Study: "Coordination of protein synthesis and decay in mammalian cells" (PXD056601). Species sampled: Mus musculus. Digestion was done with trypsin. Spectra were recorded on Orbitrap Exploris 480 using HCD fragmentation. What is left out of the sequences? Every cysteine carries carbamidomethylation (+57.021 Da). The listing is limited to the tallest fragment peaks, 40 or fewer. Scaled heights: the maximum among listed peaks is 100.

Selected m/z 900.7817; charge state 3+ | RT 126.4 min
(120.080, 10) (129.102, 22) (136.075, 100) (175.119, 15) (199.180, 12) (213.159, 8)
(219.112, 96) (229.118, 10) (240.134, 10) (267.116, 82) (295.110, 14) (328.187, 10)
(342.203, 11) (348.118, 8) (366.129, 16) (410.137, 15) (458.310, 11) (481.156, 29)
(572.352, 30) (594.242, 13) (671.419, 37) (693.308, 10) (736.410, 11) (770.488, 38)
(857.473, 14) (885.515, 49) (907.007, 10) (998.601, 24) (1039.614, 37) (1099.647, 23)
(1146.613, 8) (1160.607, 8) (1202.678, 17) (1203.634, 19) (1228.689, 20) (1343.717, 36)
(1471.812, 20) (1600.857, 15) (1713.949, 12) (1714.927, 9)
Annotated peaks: 175.119 [y1]; 458.310 [y4]; 572.352 [y5]; 671.419 [y6]; 770.488 [y7]; 885.515 [y8]; 998.601 [y9]; 1099.647 [y10]; 1228.689 [y11]; 1343.717 [y12]; 1471.812 [y13]; 736.410 [y13++]; 1600.857 [y14]; 1713.949 [y15]; 857.473 [y15++]; 907.007 [y16++]; 1203.634 [y21++]; 295.110 [b2]; 410.137 [b3]; 267.116 [a2]; 213.159 [internal IV]; 229.118 [internal DI]; 328.187 [internal DIV]; 342.203 [internal VLE]; 348.118 [internal DSY-H2O]; 366.129 [internal DSY]; 481.156 [internal DSYD]; 136.075 [Y immonium]
Proposed sequence: YMDSYDIVLEKDETLDVVNGLLR
Posterior probability: 0.99
Modifications: none
Theoretical neutral mass: 2699.3364 Da
Bond coverage: 16 of 22
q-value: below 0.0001
From protein: 7-methylguanosine phosphate-specific 5'-nucleotidase (Nt5c3b, Q3UFY7)
Organism: Mus musculus
Order taken from the database: Y1-M2, S4-I7, G20-L22